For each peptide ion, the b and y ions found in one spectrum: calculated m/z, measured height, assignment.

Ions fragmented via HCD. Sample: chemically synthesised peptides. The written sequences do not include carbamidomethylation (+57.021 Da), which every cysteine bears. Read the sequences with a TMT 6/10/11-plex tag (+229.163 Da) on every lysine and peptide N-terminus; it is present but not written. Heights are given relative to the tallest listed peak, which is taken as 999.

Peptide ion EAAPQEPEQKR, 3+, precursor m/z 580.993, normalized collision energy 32
175.119,160 (y(1))
266.692,20 (y(2) 2+)
330.721,120 (y(3) 2+)
359.213,90 (b(1))
430.250,120 (b(2))
443.769,999 (y(5) 2+)
501.287,539 (b(3))
508.290,30 (y(6) 2+)
598.340,20 (b(4))
620.846,310 (y(8) 2+)
656.365,120 (y(9) 2+)
691.883,280 (y(10) 2+)
726.398,160 (b(5))
783.930,230 (b(10) 2+)
789.478,20 (y(4))
855.441,559 (b(6))
886.531,140 (y(5))
1015.573,30 (y(6))
1081.536,50 (b(8))
1240.685,60 (y(8))

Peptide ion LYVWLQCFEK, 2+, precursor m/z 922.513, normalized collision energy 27
343.254,659 (b(1))
376.276,480 (y(1))
505.318,170 (y(2))
506.318,629 (b(2))
605.386,999 (b(3))
652.387,150 (y(3))
751.389,70 (y(9) 2+)
791.465,470 (b(4))
812.417,410 (y(4))
904.549,500 (b(5))
940.476,589 (y(5))
1032.608,190 (b(6))
1053.560,350 (y(6))
1192.639,100 (b(7))
1239.639,509 (y(7))
1338.708,200 (y(8))
1339.707,120 (b(8))
1468.750,140 (b(9))
1501.771,120 (y(9))

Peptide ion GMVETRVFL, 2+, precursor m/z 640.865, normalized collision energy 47
132.102,50 (y(1))
279.170,220 (y(2))
287.192,430 (b(1))
418.232,999 (b(2))
452.250,190 (b(6) 2+)
501.784,20 (b(7) 2+)
517.301,839 (b(3))
534.340,70 (y(4))
635.388,290 (y(5))
646.343,779 (b(4))
747.391,200 (b(5))
764.430,250 (y(6))
863.499,40 (y(7))

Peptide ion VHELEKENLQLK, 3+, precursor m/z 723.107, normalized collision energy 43
329.239,999 (b(1))
376.276,919 (y(1))
466.298,430 (b(2))
489.360,470 (y(2))
595.340,569 (b(3))
597.866,90 (b(6) 2+)
617.418,250 (y(3))
662.387,80 (b(7) 2+)
665.927,80 (y(7) 2+)
708.424,190 (b(4))
719.409,190 (b(8) 2+)
775.951,80 (b(9) 2+)
786.990,100 (y(9) 2+)
837.467,220 (b(5))
839.980,80 (b(10) 2+)
844.545,140 (y(5))
920.041,70 (y(11) 2+)
973.588,120 (y(6))

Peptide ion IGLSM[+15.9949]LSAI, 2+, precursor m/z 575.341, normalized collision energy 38
132.102,250 (y(1))
203.139,220 (y(2))
343.254,240 (b(1))
400.276,180 (b(2))
513.360,549 (b(3))
600.392,679 (b(4))
747.427,999 (b(5))
860.511,170 (b(6))

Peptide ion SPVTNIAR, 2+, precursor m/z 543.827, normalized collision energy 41
175.119,999 (y(1))
246.156,100 (y(2))
317.202,490 (b(1))
359.240,50 (y(3))
385.730,20 (y(7) 2+)
414.255,30 (b(2))
473.283,50 (y(4))
513.323,330 (b(3))
574.331,110 (y(5))
614.371,260 (b(4))
673.399,70 (y(6))
728.414,779 (b(5))
770.452,579 (y(7))
841.498,110 (b(6))

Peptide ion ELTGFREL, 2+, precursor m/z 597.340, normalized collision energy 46
132.102,110 (y(1))
359.213,889 (b(1))
417.246,80 (y(3))
467.271,90 (b(6) 2+)
472.297,470 (b(2))
573.345,410 (b(3))
621.336,130 (y(5))
630.366,999 (b(4))
722.383,300 (y(6))
777.434,230 (b(5))
835.467,260 (y(7))

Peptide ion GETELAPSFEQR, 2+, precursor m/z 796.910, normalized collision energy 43
175.119,999 (y(1))
287.192,180 (b(1))
303.178,380 (y(2))
416.234,200 (b(2))
517.282,130 (b(3))
579.289,40 (y(4))
646.325,709 (b(4))
666.321,30 (y(5))
759.409,420 (b(5))
763.373,110 (y(6))
830.446,310 (b(6))
834.410,60 (y(7))
947.495,90 (y(8))
1076.537,40 (y(9))
1177.585,30 (y(10))
1418.700,30 (b(11))